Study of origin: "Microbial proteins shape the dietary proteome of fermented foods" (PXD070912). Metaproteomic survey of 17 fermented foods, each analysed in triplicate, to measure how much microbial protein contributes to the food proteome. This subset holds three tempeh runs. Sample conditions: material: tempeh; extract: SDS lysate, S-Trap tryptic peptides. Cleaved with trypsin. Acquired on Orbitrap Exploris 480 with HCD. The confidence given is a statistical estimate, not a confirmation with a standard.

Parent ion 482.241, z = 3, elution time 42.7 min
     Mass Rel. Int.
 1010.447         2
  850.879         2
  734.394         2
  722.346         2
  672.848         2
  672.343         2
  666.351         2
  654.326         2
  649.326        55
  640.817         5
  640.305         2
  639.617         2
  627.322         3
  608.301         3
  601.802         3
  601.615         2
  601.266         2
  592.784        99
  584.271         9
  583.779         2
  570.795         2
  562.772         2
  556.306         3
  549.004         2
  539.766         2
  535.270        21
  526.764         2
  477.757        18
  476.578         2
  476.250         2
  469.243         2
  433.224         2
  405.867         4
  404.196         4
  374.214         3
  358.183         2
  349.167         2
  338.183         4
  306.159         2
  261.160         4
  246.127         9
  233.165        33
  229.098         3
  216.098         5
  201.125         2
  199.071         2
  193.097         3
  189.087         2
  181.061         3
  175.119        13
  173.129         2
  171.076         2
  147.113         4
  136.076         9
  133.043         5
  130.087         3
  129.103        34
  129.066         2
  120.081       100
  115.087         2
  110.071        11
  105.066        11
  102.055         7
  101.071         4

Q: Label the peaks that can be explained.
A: 101.07 imm Q, 110.07 imm H, 120.08 imm F, 175.12 y1, 233.17 a2, 261.16 b2, 306.16 y2, 469.24 y7-NH3^2+, 477.76 y7^2+, 535.27 y8^2+, 556.31 y4, 583.78 y9-H2O^2+, 584.27 y9-NH3^2+, 592.78 y9^2+, 601.27 b5-H2O, 640.82 y10-NH3^2+, 649.33 y10^2+

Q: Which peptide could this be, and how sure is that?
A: FLDDQNRHIMR
Conf.: 0.99

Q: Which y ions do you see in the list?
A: y1, y2, y4, y7, y8, y9 and y10.

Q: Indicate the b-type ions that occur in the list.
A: b2.

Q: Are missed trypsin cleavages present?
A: The sequence shows 1: after R7.